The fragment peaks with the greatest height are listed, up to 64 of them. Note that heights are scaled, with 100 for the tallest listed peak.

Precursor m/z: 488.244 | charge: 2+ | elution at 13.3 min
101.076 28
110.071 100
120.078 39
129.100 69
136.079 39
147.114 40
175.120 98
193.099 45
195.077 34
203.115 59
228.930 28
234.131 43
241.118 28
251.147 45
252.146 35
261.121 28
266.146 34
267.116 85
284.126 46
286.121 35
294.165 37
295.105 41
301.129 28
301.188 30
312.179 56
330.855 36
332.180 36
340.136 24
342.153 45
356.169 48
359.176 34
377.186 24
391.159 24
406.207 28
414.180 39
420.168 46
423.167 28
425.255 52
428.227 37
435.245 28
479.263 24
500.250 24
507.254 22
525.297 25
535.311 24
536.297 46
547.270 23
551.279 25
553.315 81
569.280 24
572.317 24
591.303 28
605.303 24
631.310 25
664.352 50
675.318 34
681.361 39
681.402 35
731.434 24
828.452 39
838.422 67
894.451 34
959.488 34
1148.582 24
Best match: M(+15.99)FQQIHR, near certain, 99%
PTMs: oxidation on M1
Formula: C42H66N14O11S
From protein: Vinexin (Sorbs3, Q9R1Z8)
Location: 199-205
Taxon: Mus musculus
Neutral mass: 974.473 Da
Annotation:
101.076 28 ?
110.071 100 immonium H
120.078 39 immonium F
129.100 69 ?
136.079 39 ?
147.114 40 ?
175.120 98 y1
193.099 45 ?
195.077 34 ?
203.115 59 ?
228.930 28 ?
234.131 43 ?
241.118 28 ?
251.147 45 ?
252.146 35 ?
261.121 28 ?
266.146 34 ?
267.116 85 a2
284.126 46 ?
286.121 35 ?
294.165 37 y2-18
295.105 41 b2
301.129 28 ?
301.188 30 ?
312.179 56 y2
330.855 36 ?
332.180 36 ?
340.136 24 ?
342.153 45 ?
356.169 48 ?
359.176 34 ?
377.186 24 ?
391.159 24 ?
406.207 28 y6-17^2+
414.180 39 ?
420.168 46 ?
423.167 28 b3
425.255 52 y3
428.227 37 ?
435.245 28 ?
479.263 24 ?
500.250 24 ?
507.254 22 ?
525.297 25 ?
535.311 24 ?
536.297 46 y4-17
547.270 23 ?
551.279 25 ?
553.315 81 y4
569.280 24 ?
572.317 24 ?
591.303 28 ?
605.303 24 ?
631.310 25 ?
664.352 50 y5-17
675.318 34 ?
681.361 39 ?
681.402 35 ?
731.434 24 ?
828.452 39 y6
838.422 67 ?
894.451 34 ?
959.488 34 ?
1148.582 24 ?

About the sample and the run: Taxonomy: Mus musculus. The study seeks interaction partners of the testis serine protease PRSS37. GFP immunoprecipitations from testis lysates of PRSS37-EGFP knock-in heterozygous mice (three) were compared with those from pAcr-EGFP transgenic mice (three), which served as negative controls for nonspecific binding to anti-GFP beads. Recorded for this sample: material: testis; genotype: PRSS37-EGFP knock-in heterozygous; extract: anti-GFP immunoprecipitation. The enzyme used for digestion was trypsin. Data acquired on TripleTOF 5600.